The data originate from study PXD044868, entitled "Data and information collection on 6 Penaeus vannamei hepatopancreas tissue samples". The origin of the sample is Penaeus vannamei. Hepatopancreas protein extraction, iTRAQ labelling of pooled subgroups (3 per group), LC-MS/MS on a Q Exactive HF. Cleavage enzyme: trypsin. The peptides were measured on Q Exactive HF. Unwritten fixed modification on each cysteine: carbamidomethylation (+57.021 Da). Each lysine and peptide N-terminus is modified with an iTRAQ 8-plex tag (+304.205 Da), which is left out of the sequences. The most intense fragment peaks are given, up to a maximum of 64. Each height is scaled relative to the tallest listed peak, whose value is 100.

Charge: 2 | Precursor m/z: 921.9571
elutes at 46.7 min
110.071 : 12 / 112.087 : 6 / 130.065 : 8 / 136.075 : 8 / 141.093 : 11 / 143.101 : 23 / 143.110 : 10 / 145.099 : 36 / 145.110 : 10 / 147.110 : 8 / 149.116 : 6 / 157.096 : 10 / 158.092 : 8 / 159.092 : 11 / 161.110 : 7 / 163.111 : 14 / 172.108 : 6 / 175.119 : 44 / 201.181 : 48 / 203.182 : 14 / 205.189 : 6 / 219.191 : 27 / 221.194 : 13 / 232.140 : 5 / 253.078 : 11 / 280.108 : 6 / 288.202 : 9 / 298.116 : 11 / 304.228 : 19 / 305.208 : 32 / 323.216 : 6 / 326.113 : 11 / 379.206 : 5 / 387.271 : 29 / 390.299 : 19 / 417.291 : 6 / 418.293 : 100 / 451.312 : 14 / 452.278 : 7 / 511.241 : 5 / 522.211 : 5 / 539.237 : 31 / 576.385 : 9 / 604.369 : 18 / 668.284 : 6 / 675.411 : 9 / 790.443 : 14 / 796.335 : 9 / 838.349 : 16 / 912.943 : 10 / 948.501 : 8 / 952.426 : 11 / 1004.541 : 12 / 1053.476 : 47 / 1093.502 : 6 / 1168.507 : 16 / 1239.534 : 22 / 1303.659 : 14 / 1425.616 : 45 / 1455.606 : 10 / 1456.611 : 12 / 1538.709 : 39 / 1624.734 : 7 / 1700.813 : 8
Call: LWADTGVQECFGR (confidence 0.99)
Modifications: only the fixed ones
Calculated mass: 1841.9037 Da
Bonds covered: 12 of 12
Explained peaks: immonium R-NH3 at 112.087, GV internal at 157.096, y1-NH3 at 158.092, immonium W at 159.092, y1 at 175.119, y2 at 232.140, y3 at 379.206, a1 at 390.299, b1 at 418.293, y4-NH3 at 522.211, y4 at 539.237, a2 at 576.385, b2 at 604.369, y5 at 668.284, b3 at 675.411, b4 at 790.443, y6 at 796.335, precursor-H2O^2 at 912.943, b6 at 948.501, y8 at 952.426, y9 at 1053.476, y10 at 1168.507, y11 at 1239.534, y12 at 1425.616